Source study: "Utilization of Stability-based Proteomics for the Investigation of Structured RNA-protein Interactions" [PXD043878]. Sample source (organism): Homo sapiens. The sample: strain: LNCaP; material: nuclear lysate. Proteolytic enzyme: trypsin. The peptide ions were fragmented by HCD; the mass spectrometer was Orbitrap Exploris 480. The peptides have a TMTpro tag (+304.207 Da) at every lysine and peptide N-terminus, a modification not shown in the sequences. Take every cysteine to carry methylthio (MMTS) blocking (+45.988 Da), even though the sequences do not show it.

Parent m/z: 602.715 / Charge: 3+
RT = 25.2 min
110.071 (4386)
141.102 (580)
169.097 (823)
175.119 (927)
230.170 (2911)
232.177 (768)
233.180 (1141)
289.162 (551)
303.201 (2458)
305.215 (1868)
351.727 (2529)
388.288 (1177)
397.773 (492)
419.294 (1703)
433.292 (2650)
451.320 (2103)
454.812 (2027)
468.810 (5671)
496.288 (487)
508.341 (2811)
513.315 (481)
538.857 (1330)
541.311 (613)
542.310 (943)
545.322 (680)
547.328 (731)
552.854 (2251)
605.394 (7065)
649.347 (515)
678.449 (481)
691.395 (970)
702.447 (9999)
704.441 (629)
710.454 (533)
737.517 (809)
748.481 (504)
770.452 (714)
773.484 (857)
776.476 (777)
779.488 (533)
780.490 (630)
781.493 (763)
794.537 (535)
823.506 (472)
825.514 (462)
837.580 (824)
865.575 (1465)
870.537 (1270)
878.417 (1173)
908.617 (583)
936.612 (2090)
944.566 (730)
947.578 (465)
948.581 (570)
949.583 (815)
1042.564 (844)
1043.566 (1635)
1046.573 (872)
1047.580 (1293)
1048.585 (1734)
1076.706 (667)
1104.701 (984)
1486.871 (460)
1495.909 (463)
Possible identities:
1. KGAAPAPPGK | 99%
PTMs: only the fixed ones | Calculated mass: 1805.1345 Da | Share of listed intensity explained: 56% | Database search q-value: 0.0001 | Source protein: Treacle protein (TCOF1, Q13428) | Position in protein: 384-393 | Organism: Homo sapiens | Measured neutral mass: 1805.123 Da | Stretches of unproven order: none
Peak assignments:
AP-CO internal	141.10
AP internal	169.10
y3(2+)	303.20
cleaved tag	305.22
y4(2+)	351.73
b2(2+)	397.77
b3(2+)	433.29
y1	451.32
b4(2+)	468.81
y2	508.34
b6(2+)	552.85
y3	605.39
y4	702.45
b1	737.52
y5	773.48
b2	794.54
a3	837.58
b3	865.58
y6	870.54
a4	908.62
b4	936.61
a6	1076.71
b6	1104.70